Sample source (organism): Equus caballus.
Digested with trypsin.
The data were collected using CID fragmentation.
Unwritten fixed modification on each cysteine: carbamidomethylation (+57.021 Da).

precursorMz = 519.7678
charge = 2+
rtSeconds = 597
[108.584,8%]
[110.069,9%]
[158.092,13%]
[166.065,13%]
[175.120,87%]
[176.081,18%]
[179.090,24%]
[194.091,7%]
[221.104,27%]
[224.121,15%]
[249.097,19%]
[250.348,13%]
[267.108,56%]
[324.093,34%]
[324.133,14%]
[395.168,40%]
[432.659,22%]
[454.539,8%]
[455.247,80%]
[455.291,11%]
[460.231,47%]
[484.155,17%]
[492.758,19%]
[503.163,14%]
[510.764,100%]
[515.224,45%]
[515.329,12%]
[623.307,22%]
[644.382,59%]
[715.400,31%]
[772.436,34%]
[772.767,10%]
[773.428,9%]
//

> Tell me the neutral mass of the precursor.
1037.521 Da, from (m/z − 1.00728) × 2.

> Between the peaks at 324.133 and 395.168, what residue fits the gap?
The gap comes to 71.035. The residue that fits is alanine (A), residue mass 71.037.

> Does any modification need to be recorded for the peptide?
Modifications to report: none.

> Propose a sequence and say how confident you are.
1) EHGAELNLR: firm, 99%

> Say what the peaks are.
{"110.069": "immonium H", "158.092": "y1-17", "175.120": "y1", "249.097": "b2-18", "267.108": "b2", "324.133": "b3", "395.168": "b4", "455.247": "y8(2+)", "510.764": "precursor-18(2+)", "515.329": "y4", "644.382": "y5", "715.400": "y6", "772.436": "y7"}

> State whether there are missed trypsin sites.
None present.

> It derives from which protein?
Glucose-6-phosphate isomerase (GPI, A0A9L0SXU9), residues 107 to 115.